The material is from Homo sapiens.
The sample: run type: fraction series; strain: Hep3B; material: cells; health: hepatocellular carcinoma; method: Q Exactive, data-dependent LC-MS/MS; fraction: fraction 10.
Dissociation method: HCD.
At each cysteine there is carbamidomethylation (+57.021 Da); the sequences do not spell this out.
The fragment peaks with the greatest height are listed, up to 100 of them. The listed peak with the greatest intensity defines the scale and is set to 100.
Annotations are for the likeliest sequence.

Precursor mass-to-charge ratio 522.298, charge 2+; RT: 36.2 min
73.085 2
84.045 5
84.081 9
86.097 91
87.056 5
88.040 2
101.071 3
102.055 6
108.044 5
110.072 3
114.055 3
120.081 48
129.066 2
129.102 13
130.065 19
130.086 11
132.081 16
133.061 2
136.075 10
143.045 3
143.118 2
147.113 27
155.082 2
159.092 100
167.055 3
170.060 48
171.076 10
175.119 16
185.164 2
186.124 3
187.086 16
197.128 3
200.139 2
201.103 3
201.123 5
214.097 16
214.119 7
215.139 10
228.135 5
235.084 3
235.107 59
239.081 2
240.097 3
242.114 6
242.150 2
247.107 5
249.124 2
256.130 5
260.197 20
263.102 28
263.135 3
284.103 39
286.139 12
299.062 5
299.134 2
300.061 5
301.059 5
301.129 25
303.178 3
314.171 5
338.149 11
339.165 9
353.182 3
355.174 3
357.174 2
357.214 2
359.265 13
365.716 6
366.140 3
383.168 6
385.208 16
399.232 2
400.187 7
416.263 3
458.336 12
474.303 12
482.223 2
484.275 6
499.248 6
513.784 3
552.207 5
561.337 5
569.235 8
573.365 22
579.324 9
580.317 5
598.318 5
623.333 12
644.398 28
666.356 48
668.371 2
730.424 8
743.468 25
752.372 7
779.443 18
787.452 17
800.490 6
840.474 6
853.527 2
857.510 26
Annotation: y1 147.11, y2 260.20, y3 359.27, y4 458.34, y5 573.37, y6 644.40, y7 743.47, y8 857.51, b2 301.13, y1-H2O 129.10, y1-NH3 130.09, b2-NH3 284.10, b3-NH3 383.17, b5-NH3 569.24, precursor-NH3²⁺ 513.78, VAD internal 286.14, DVV internal 314.17, VADV internal 385.21, Imm-K-NH3 84.08, Imm-L/I 86.10, Imm-N 87.06, Imm-D 88.04, Imm-W 159.09
Candidate peptides:
1. WNVADVVIK [almost certain]
Formula: C49H78N12O13
Calculated monoisotopic mass: 1042.5811 Da
Intensity explained: 44%
Bond coverage: 8 of 8
Protein match: Dolichyl-diphosphooligosaccharide--protein glycosyltransferase subunit 2 (RPN2, P04844)
Species: Homo sapiens
Order taken from the database: none